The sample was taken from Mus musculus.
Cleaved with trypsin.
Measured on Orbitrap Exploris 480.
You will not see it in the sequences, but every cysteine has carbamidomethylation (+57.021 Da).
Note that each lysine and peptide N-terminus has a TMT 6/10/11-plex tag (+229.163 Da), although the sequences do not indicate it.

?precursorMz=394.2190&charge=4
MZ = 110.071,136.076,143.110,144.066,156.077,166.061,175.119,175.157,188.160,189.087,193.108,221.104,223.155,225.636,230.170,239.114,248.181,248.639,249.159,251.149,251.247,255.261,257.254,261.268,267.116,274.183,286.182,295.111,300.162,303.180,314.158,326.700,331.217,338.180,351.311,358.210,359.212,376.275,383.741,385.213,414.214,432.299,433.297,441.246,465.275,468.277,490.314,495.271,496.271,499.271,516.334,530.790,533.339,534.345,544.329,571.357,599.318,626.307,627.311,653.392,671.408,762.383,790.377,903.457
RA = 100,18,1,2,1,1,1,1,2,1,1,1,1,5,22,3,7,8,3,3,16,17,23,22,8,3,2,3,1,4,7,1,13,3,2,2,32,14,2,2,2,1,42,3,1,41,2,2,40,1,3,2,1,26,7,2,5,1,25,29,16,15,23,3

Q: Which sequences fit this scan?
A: EHMYIHTGK [99%]

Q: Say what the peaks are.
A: 110.071 [Imm-H], 136.076 [Imm-Y], 221.104 [internal HT-H2O], 223.155 [internal IH-CO], 230.170 [tag ion], 239.114 [internal HT], 248.639 [b2++], 251.149 [internal IH], 267.116 [internal MY-CO], 295.111 [internal MY], 314.158 [b3++], 331.217 [a1+], 359.212 [b1+], 376.275 [y1+], 383.741 [y5-H2O++], 414.214 [internal YIH], 433.297 [y2+], 465.275 [y6-H2O++], 468.277 [a2+], 496.271 [b2+], 516.334 [y3-H2O+], 530.790 [y7-H2O++], 534.345 [y3+], 599.318 [a3+], 627.311 [b3+], 653.392 [y4-H2O+], 671.408 [y4+], 762.383 [a4+], 790.377 [b4+], 903.457 [b5+]

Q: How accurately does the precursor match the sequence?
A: A theoretical m/z of 394.2195 puts the error at -1.2 ppm.

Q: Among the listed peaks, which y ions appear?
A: y1, y2, y3 and y4.

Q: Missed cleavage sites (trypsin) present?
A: Missed cleavages: none.

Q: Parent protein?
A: Zinc finger and BTB domain containing 2 (Zbtb2, Q3V3W4), residues 380 to 388.